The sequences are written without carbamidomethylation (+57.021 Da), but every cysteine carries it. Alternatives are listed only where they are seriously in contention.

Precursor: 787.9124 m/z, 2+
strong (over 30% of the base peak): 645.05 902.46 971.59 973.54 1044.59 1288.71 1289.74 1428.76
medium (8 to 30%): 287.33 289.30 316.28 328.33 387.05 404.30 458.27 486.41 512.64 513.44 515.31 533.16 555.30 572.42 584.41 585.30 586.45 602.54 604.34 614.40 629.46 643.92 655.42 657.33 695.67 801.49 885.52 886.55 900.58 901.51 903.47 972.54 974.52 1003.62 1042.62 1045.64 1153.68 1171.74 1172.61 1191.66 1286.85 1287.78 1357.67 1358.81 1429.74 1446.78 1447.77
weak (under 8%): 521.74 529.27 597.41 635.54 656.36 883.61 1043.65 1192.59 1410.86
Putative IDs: {"KGTPFAAQVAAEDAAK": 0.99}
PTMs: none
Elemental formula: C69H111N19O23
Precursor mass error: +0.1 ppm
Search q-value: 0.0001
From protein: Small ribosomal subunit protein uS11 (rpsK, Q6MJ34)
Location: 58-73
Observed mass: 1573.810 Da
Order not fixed by the main ion series: none
Explained peaks: {"y3": 289.30, "y4": 404.30, "y5": 533.16, "y6": 604.34, "y9": 902.46, "y10": 973.54, "y11": 1044.59, "y12": 1191.66, "y13": 1288.71, "y13^2": 645.05, "y14^2": 695.67, "y15": 1446.78, "b3": 287.33, "b8": 801.49, "b9": 900.58, "b10": 971.59, "b10^2": 486.41, "b11": 1042.62, "b11^2": 521.74, "b12": 1171.74, "b13^2": 643.92, "b14": 1357.67, "b15": 1428.76, "y5-H2O": 515.31, "y7-H2O": 657.33, "y9-NH3": 885.52, "b6-H2O": 584.41, "b7-H2O": 655.42, "b9-NH3": 883.61, "b12-H2O": 1153.68, "b15-H2O": 1410.86, "y9-NH3 iso1": 886.55, "b9 iso1": 901.51, "y9 iso1": 903.47, "b10 iso1": 972.54, "y10 iso1": 974.52, "b11 iso1": 1043.65, "y11 iso1": 1045.64, "b12 iso1": 1172.61, "y12 iso1": 1192.59, "y13 iso1": 1289.74, "b14 iso1": 1358.81, "y15 iso1": 1447.77}

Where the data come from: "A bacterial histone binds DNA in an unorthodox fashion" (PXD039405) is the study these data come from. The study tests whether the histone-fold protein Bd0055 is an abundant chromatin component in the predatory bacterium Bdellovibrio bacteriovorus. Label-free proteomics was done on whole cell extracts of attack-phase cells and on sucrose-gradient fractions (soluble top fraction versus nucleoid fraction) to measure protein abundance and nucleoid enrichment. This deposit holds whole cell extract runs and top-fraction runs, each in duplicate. Sample conditions: organism: Bdellovibrio bacteriovorus; material: cells; extract: sucrose gradient top fraction (soluble cytosolic proteins); method: LTQ Orbitrap Velos, CID, 120 min stepped gradient. The proteins had been digested by trypsin. The method of fragmentation was CID. Expect fragment mass errors of up to 0.5 m/z.